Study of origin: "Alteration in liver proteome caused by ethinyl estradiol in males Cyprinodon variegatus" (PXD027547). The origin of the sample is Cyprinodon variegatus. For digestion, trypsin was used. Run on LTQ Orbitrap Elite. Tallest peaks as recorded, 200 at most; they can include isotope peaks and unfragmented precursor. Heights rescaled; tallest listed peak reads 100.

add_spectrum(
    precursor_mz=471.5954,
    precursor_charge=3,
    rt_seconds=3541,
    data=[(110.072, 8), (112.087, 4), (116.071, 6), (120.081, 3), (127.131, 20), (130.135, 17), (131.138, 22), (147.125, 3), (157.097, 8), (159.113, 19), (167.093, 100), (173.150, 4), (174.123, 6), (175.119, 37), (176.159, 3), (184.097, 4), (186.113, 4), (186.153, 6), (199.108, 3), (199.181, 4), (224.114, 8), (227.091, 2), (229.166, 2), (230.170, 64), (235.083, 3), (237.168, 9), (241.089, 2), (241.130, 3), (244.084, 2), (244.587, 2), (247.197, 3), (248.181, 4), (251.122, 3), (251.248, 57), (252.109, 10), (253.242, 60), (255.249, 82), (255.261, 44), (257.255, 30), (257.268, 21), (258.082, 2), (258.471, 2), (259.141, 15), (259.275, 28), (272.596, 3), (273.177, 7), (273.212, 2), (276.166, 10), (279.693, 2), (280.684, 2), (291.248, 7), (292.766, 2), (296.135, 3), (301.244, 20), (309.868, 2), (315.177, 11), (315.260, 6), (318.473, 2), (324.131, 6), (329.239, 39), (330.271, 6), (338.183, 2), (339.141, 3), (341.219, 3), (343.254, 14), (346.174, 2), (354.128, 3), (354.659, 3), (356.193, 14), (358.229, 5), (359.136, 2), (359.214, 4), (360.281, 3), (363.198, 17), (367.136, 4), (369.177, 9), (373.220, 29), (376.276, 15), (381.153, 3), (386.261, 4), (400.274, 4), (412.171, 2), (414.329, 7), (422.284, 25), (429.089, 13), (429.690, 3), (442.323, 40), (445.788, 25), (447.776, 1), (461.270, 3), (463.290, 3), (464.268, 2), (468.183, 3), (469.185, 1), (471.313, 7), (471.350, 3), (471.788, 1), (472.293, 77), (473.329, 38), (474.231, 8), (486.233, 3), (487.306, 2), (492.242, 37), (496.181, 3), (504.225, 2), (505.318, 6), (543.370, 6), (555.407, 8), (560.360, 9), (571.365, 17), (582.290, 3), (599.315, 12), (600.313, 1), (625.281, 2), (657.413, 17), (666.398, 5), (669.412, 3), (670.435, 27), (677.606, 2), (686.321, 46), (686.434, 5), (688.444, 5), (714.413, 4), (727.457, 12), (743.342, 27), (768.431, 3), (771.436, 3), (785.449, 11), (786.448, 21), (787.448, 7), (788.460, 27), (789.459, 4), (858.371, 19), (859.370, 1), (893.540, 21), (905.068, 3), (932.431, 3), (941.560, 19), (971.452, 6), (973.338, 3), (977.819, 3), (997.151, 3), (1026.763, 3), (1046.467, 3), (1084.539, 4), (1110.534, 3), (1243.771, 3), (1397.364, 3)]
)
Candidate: [TMT6plex]-VLIDGH[Carbamidomethyl]ESTR [probable, 90%]
PTMs: a TMT 6/10/11-plex tag on the N-terminus and carbamidomethylation on H6; Calculated mass: 1411.7622 Da; Explained intensity: 32%; Bonds covered: 9 of 9; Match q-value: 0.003; Order not shown by the fragments: none
Peaks accounted for:
immonium H: 110.072
immonium R-17: 112.087
reporter: 127.131
reporter: 130.135
reporter: 131.138
y1: 175.119
whole tag: 230.170
y2-17: 259.141
y2: 276.166
a1: 301.244
b1: 329.239
y3-17: 346.174
y3: 363.198
int. DGH[Carbamidomethyl]: 367.136
int. GH[Carbamidomethyl]E: 381.153
a2: 414.329
y7^2+: 429.690
b2: 442.323
b6^2+: 461.270
int. GH[Carbamidomethyl]ES: 468.183
int. GH[Carbamidomethyl]ES isotope: 469.185
y4-18: 474.231
y8^2+: 486.233
y4: 492.242
int. DGH[Carbamidomethyl]E: 496.181
b3: 555.407
b4: 670.435
y5: 686.321
b5: 727.457
y6: 743.342
y7: 858.371
y7 isotope: 859.370
y8: 971.452
y9: 1084.539